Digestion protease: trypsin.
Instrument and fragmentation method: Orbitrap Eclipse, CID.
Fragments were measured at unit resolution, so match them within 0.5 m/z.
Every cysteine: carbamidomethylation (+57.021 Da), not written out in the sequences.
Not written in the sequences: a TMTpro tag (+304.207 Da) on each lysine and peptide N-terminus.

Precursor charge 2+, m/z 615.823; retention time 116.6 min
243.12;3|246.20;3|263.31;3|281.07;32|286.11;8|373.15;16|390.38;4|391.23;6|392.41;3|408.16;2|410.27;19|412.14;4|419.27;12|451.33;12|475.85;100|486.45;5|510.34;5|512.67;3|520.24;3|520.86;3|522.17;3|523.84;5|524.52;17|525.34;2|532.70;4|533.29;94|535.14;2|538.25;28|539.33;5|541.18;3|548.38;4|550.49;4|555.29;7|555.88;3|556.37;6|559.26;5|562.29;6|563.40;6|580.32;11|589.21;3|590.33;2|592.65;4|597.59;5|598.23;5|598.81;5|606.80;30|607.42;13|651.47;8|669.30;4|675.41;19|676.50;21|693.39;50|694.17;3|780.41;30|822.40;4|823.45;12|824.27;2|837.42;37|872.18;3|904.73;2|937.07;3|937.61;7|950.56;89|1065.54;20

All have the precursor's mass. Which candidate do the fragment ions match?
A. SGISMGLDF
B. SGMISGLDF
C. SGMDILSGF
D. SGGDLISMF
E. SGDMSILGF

Choice B, SGMISGLDF.

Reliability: 99%
Assignments: 281.07 -> y2 | 451.33 -> y4 | 520.24 -> y5-H2O | 538.25 -> y5 | 539.33 -> y5 M+1 | 562.29 -> b3-H2O | 580.32 -> b3 | 606.80 -> precursor-H2O 2+ | 651.47 -> y6 | 675.41 -> b4-H2O | 693.39 -> b4 | 780.41 -> b5 | 837.42 -> b6 | 950.56 -> b7 | 1065.54 -> b8